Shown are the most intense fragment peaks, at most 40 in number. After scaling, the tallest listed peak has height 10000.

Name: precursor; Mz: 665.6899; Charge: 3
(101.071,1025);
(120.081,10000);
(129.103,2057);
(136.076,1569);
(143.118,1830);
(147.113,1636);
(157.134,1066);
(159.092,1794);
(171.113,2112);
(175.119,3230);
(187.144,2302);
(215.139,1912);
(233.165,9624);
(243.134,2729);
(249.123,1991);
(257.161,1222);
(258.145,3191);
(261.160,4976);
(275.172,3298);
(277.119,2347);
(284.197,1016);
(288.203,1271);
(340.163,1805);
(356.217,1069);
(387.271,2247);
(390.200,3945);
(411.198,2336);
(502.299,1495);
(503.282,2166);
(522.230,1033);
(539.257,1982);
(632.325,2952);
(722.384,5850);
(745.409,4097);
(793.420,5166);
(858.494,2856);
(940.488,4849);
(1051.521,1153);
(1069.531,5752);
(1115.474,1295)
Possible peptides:
1. VAIEWPGANAQLLEIDQK [fairly high, 90%]
2. VAIEWPGANAQLIEIDQK [very low, 5%]
Chemical formula: C90H143N23O28
Precursor mass error: +0.3 ppm
Cleavages seen: 9 of 17
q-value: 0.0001
Order not shown by the fragments: V1-A2, E4-Q11
Explained peaks (best match): 147.11 y1, 275.17 y2, 390.20 y3, 503.28 y4, 632.33 y5, 745.41 y6, 858.49 y7, 171.11 b2, 284.20 b3, 129.10 y1-H2O, 257.16 y2-H2O, 258.15 y2-NH3, 143.12 a2, 340.16 int PGAN, 356.22 int LLE, 411.20 int PGANA, 539.26 int PGANAQ, 101.07 immonium Q, 159.09 immonium W

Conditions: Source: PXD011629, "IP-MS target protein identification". Experimental condition: material: SDS-PAGE gel band of immunoprecipitate; treatment: immunoprecipitation with monoclonal antibody; extract: antibody pull-down, in-gel digest. For digestion, trypsin was used. The data were collected using HCD fragmentation.